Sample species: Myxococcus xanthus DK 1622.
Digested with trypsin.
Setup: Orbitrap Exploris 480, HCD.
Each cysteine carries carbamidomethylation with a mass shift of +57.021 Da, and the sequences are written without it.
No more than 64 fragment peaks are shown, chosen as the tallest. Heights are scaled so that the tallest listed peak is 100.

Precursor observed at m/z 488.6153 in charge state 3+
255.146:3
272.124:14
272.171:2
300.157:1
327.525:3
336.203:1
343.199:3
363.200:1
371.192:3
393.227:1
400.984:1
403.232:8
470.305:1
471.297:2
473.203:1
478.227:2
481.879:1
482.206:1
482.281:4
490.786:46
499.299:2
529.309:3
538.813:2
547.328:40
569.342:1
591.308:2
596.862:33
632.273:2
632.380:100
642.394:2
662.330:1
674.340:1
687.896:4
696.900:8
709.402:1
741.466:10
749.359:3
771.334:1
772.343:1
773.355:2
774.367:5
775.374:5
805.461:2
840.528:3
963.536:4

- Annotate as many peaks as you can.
  255.15: y2-NH3
272.12: b3
272.17: y2
300.16: internal EAV
343.20: a4
371.19: b4
490.79: y8++
499.30: y4
538.81: y9-NH3++
547.33: y9++
596.86: y10++
632.38: y11++
687.90: y12-H2O++
696.90: y12++
709.40: internal PVREQV
963.54: y8-NH3

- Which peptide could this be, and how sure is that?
  #1 AEAVLPVREQVPR: 0.99

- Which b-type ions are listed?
  b3 and b4.

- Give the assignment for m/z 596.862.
  The peak at m/z 596.862 is assigned to y10++, which represents the last 10 residues (VLPVREQVPR), charge 2+.

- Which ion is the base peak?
  The peak at m/z 632.380 comes from y11++, that is, the last 11 residues (AVLPVREQVPR), charge 2+.